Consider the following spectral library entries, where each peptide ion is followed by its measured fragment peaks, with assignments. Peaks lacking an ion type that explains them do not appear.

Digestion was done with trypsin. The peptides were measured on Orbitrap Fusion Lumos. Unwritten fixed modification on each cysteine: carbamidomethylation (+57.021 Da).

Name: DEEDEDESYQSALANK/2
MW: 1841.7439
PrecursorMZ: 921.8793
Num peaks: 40
102.055 10 immonium E
129.102 20 y1-H2O+
130.086 5 y1-NH3+
136.075 6 immonium Y
147.112 13 y1+
198.087 3 int. QS-H2O
216.097 4 int. QS
217.081 73 a2+
227.066 17 b2-H2O+
244.128 11 y2-NH3+
245.076 100 b2+
261.155 39 y2+
272.160 5 int. SAL
292.129 5 int. YQ
314.098 5 int. DES-H2O
315.166 5 y3-NH3+
332.107 7 int. DES
332.192 44 y3+
342.092 5 int. DED-H2O
356.107 26 b3-H2O+
360.102 10 int. DED
374.118 23 b3+
379.162 6 int. SYQ
445.275 35 y4+
471.135 16 b4-H2O+
489.145 24 b4+
516.313 16 y5+
600.179 6 b5-H2O+
603.345 36 y6+
618.193 6 b5+
713.394 4 y7-H2O+
714.380 10 y7-NH3+
731.402 14 y7+
733.215 4 b6+
894.467 19 y8+
981.498 31 y9+
1092.530 3 y10-H2O+
1110.539 18 y10+
1225.561 20 y11+
1354.606 7 y12+
Probability correct: 99%

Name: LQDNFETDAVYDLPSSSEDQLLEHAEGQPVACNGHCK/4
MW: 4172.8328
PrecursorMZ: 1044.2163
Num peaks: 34
110.071 13 immonium H
136.076 50 immonium Y
242.150 14 b2+
279.097 22 int. YD
286.138 8 int. DAV
288.118 8 int. TDA
307.147 20 y2+
329.181 17 a3+
378.165 11 int. FET
444.201 10 y3+
501.222 8 y4+
615.266 14 y5+
618.287 13 b5+
730.300 8 b6-NH3+
747.332 12 b6+
775.303 14 y6+
846.330 39 y7+
848.364 8 b7+
903.903 7 y16++
963.405 20 b8+
1015.960 8 y18-NH3++
1016.440 27 b9-H2O+
1034.448 41 b9+
1042.456 100 y9+
1116.467 7 b10-NH3+
1133.509 19 b10+
1227.528 17 y11+
1233.525 11 y22++
1316.588 13 y24-H2O++
1317.068 16 y24-NH3++
1325.571 93 y24++
1356.587 12 y12+
1411.602 10 b12+
1564.657 17 y14+
Probability correct: 99%

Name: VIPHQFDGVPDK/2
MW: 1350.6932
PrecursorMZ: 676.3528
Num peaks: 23
110.071 8 immonium H
129.102 8 y1-H2O+
130.086 8 y1-NH3+
147.112 18 y1+
185.164 31 a2+
213.160 7 b2+
244.129 4 y2-H2O+
262.139 11 y2+
341.182 8 y3-H2O+
359.192 82 y3+
363.178 12 int. PHQ
458.259 4 y4+
510.248 3 int. PHQF
515.283 6 y5+
561.767 7 y10-NH3++
625.274 11 int. PHQFD
682.289 12 int. PHQFDG
777.379 10 y7+
887.428 4 y8-H2O+
888.412 13 y8-NH3+
905.433 23 y8+
1042.490 58 y9+
1139.543 100 y10+
Probability correct: 99%